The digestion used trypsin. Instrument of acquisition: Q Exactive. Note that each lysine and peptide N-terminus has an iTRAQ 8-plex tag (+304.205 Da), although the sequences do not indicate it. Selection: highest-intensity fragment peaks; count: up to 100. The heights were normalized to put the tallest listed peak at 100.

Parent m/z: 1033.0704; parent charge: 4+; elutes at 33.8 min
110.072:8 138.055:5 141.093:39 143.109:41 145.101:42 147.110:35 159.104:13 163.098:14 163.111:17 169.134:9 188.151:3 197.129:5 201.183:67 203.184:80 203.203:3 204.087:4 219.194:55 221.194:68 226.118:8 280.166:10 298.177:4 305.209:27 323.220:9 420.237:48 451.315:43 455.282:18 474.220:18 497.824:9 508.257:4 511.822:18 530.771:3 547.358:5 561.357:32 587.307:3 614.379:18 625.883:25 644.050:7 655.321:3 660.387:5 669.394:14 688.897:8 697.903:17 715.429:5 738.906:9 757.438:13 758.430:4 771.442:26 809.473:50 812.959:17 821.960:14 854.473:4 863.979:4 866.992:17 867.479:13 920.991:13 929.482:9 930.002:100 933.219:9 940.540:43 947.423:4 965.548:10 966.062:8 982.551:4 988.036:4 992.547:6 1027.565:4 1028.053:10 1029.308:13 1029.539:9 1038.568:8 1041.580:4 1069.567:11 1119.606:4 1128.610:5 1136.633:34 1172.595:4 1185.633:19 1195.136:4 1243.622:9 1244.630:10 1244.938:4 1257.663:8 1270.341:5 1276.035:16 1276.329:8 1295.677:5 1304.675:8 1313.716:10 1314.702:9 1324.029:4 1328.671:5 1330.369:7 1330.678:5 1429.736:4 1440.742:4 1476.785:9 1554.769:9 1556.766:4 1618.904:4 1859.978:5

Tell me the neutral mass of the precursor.
Result 4128.252 Da; calc: (m/z − 1.00728) × 4.

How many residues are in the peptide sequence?
Length: 27 residues.

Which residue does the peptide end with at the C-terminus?
K, that is, lysine.

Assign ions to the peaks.
451.315: y1
614.379: y2
715.429: y3
940.540: y5
1041.580: y6
1128.610: y7
1185.633: y8
809.473: y9^2
420.237: b1
455.282: b3^2
511.822: b4^2
561.357: b5^2
625.883: b6^2
669.394: b7^2
697.903: b8^2
771.442: b9^2
821.960: b10^2
930.002: b12^2
1028.053: b14^2
660.387: b7-H2O^2
688.897: b8-H2O^2
812.959: b10-H2O^2
863.979: b11-NH3^2
920.991: b12-H2O^2
1069.567: b15-H2O^2
280.166: internal-PVT-H2O
298.177: internal-PVT
305.209: cleaved tag

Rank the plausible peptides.
DGKLVESGFTTDPVTIENKGSTPQTYK, probability 99%

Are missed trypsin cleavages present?
It contains 2, located after K3 and K19.